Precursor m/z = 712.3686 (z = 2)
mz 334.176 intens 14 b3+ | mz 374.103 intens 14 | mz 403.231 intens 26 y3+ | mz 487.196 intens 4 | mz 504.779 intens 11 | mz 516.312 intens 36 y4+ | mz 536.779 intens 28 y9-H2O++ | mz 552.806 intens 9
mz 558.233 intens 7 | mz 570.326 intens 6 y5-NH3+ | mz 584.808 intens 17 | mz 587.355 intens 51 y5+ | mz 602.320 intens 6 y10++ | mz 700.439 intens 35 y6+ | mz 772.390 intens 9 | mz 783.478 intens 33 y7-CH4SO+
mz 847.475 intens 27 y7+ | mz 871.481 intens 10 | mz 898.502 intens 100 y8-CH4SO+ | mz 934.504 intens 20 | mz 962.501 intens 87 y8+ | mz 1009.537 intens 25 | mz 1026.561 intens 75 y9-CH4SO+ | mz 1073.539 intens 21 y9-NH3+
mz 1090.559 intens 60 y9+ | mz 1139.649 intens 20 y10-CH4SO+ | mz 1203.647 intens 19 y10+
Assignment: GYLQDM[+15.9949]LALVER - confident, 99%
PTMs: oxidation on M6; Calculated mass: 1422.7177 Da; Error: +3.5 ppm; Share of listed intensity explained: 84%; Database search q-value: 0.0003; Source protein: Cytochrome b-c1 complex subunit 7-1, mitochondrial (QCR7-1, Q9SUU5); Location: 92-103; Organism: Arabidopsis thaliana; Residues whose order the peaks leave open: G1-Y2, V10-R12

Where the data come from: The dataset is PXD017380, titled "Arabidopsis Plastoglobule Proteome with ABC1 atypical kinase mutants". Taxon: Arabidopsis thaliana. The study asks how loss of ABC1 atypical kinases changes the protein composition of chloroplast plastoglobules and thylakoids in Arabidopsis. Wild type and null mutants abc1k1, abc1k3 and abc1k6 were grown on soil, and plastoglobule and thylakoid proteins were separated on two gels (biological replicates). Each lane was cut into gel slices and analysed by label-free LC-MS/MS. Recorded for this sample: strain: Col-0; time: 2.5 weeks growth; medium: soil, 16 hour photoperiod. The digesting enzyme was trypsin. The instrument in this experiment was Q Exactive.